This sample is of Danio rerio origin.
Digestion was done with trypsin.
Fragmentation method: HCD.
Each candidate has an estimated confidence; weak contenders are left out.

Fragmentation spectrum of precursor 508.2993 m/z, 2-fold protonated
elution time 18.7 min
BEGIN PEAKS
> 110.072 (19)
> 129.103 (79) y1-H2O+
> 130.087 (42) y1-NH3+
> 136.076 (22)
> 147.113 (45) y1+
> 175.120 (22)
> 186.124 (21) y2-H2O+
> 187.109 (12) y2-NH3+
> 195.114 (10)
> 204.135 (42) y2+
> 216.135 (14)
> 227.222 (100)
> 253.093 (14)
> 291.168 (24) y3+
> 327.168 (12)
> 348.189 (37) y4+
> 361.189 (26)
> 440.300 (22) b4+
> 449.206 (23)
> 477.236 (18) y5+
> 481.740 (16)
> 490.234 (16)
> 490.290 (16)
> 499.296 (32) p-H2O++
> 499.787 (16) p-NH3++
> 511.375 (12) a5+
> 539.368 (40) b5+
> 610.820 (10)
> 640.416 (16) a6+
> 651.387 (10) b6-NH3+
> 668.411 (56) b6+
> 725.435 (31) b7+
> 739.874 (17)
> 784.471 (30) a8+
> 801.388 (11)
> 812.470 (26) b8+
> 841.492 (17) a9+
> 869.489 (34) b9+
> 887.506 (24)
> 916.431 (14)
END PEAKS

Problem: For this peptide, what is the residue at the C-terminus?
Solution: K, lysine.

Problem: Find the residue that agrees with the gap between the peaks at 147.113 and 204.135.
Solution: Gap: 57.022 | Match: glycine (G) | Residue mass: 57.021

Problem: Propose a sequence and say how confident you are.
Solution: RVLAVEGSGK, 0.99

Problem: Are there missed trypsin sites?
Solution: 1 (after R1).

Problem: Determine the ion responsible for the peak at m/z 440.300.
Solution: The ion b4+ gives the peak at m/z 440.300; it corresponds to the first 4 residues (RVLA), charge 1+.

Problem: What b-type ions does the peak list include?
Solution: b4, b5, b6, b7, b8 and b9.